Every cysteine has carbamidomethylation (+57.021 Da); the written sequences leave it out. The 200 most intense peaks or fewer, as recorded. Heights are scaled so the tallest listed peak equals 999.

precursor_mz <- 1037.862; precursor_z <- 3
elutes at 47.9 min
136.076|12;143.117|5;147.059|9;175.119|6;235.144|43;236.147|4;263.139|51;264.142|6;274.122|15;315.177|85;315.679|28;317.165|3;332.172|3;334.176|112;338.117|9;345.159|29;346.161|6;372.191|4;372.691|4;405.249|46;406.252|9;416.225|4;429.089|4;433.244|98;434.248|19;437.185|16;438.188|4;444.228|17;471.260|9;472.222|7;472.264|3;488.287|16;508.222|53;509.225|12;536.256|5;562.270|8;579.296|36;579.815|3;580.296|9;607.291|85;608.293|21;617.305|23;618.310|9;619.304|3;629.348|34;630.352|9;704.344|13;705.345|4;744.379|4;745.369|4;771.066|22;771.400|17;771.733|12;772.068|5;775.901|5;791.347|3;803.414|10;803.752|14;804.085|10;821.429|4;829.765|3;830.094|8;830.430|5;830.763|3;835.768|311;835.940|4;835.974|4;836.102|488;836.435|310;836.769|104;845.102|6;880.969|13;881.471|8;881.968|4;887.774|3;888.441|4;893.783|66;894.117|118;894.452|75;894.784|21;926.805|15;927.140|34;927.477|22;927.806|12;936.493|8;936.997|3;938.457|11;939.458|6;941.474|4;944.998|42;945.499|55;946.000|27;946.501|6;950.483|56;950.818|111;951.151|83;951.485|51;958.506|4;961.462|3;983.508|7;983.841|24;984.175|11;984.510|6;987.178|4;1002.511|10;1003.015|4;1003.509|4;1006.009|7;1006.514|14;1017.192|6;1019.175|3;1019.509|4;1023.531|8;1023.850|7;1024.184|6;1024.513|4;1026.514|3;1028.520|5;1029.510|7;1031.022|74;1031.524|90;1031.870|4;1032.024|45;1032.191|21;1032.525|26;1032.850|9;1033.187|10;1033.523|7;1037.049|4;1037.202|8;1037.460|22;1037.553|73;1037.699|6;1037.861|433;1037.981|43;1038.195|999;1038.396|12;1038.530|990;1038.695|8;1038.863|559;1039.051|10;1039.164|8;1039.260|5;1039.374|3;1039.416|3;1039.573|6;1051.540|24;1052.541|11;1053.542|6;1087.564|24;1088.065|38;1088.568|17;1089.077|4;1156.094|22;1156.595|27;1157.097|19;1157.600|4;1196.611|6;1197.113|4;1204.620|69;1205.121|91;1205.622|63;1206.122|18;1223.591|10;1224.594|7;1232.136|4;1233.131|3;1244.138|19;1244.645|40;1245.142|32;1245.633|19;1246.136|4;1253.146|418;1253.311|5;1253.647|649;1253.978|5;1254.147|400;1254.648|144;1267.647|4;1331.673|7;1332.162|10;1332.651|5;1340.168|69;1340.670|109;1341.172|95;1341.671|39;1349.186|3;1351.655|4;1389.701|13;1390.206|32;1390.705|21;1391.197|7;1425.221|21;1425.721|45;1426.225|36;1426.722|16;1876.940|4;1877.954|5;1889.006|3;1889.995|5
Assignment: [Carbamyl]-YVAVMPPHIGDQPLTGAYTVTLDGRGPSR (85%); or none of these (15%)
Modifications: carbamylation on the N-terminus | Elemental formula: C137H215N39O42S | Theoretical neutral mass: 3110.5608 Da | Explained intensity: 67% | Protein: Flavin reductase (NADPH) (BLVRB, P30043) | Residues whose order the peaks leave open: Y1-M5, P13-L14, T15-Y18, T19-V20, T21-L22, G24-R25, G26-P27
Ions assigned: 136.076 (immonium Y) | 175.119 (y1+) | 315.177 (y6++) | 315.679 (y6++ iso1) | 332.172 (internal-PPH) | 372.691 (y7++) | 416.225 (y4+) | 579.296 (a5+) | 579.815 (y11++) | 580.296 (a5+ iso1) | 607.291 (b5+) | 608.293 (b5+ iso1) | 617.305 (internal-PPHIGD) | 618.310 (internal-PPHIGD iso1) | 629.348 (y6+) | 630.352 (y6+ iso1) | 704.344 (b6+) | 705.345 (b6+ iso1) | 744.379 (y7+) | 775.901 (y15++) | 880.969 (y17++) | 881.471 (y17++ iso1) | 881.968 (y17++ iso2) | 936.493 (y18-NH3++) | 936.997 (y18-NH3++ iso1) | 938.457 (b8+) | 939.458 (b8+ iso1) | 941.474 (y9-NH3+) | 944.998 (y18++) | 945.499 (y18++ iso1) | 946.000 (y18++ iso2) | 946.501 (y18++ iso3) | 958.506 (y9+) | 1002.511 (y19++) | 1003.015 (y19++ iso1) | 1003.509 (y19++ iso2) | 1031.022 (y20++) | 1031.524 (y20++ iso1) | 1032.024 (y20++ iso2) | 1032.191 (precursor-NH3+++) | 1032.525 (precursor-NH3+++ iso1) | 1032.850 (precursor-NH3+++ iso2) | 1033.187 (precursor-NH3+++ iso3) | 1037.861 (precursor+++) | 1038.195 (precursor+++ iso1) | 1038.530 (precursor+++ iso2) | 1038.863 (precursor+++ iso3) | 1039.573 (y10-H2O+) | 1051.540 (b9+) | 1052.541 (b9+ iso1) | 1053.542 (b9+ iso2) | 1087.564 (y21++) | 1088.065 (y21++ iso1) | 1088.568 (y21++ iso2) | 1089.077 (y21++ iso3) | 1156.094 (y22++) | 1156.595 (y22++ iso1) | 1157.097 (y22++ iso2) | 1157.600 (y22++ iso3) | 1204.620 (y23++) | 1205.121 (y23++ iso1) | 1205.622 (y23++ iso2) | 1206.122 (y23++ iso3) | 1223.591 (b11+) | 1224.594 (b11+ iso1) | 1244.138 (y24-H2O++) | 1244.645 (y24-NH3++) | 1245.142 (y24-NH3++ iso1) | 1245.633 (y24-NH3++ iso2) | 1246.136 (y24-NH3++ iso3) | 1253.146 (y24++) | 1253.647 (y24++ iso1) | 1254.147 (y24++ iso2) | 1254.648 (y24++ iso3) | 1340.168 (b25-NH3++) | 1340.670 (b25-NH3++ iso1) | 1341.172 (b25-NH3++ iso2) | 1341.671 (b25-NH3++ iso3) | 1351.655 (b12+) | 1425.721 (b27++) | 1426.225 (b27++ iso1) | 1426.722 (b27++ iso2)

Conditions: Taxonomy: Homo sapiens. Recorded for this sample: clinical group: histologically normal; time: fetal; material: testis; extract: SDS-PAGE gel protein fractionation; method: gel fractionation, LTQ Orbitrap Velos; fraction: 20. Cleavage enzyme: trypsin. Fragmentation mode: HCD.